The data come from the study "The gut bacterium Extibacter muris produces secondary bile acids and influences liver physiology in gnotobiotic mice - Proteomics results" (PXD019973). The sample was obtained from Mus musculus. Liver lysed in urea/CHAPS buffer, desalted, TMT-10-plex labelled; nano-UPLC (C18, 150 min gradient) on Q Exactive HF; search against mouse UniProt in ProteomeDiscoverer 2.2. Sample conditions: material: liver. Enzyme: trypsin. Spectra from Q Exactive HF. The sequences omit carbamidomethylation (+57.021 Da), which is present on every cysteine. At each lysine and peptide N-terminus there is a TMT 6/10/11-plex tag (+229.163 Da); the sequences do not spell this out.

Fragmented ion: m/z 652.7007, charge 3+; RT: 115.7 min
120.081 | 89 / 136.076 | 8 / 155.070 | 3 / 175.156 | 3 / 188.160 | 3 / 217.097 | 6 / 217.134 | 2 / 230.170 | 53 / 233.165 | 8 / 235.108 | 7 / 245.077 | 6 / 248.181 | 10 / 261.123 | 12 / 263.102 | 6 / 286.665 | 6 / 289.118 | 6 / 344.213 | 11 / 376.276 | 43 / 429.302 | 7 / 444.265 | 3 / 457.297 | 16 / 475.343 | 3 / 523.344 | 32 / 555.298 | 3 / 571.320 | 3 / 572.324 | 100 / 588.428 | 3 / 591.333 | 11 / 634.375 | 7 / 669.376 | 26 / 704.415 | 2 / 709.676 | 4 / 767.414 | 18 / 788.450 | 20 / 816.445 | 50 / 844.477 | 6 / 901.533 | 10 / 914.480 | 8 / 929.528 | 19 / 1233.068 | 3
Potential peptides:
#1 NLDPFLLFDEFK - high
Mods: only the fixed ones; Monoisotopic mass: 1955.0810 Da; Precursor error: -0.4 ppm; Bond coverage: 10 of 11; Observed mass: 1955.080 Da
Fragment matches:
  376.276 y1
  523.344 y2
  767.414 y4
  914.480 y5
  344.213 b1
  457.297 b2
  572.324 b3
  669.376 b4
  816.445 b5
  929.528 b6
  634.375 y3-H2O
  555.298 b3-NH3
  429.302 a2
  788.450 a5
  901.533 a6
  235.108 internal FD-CO
  245.077 internal DE
  263.102 internal FD
  120.081 immonium F
  230.170 cleaved tag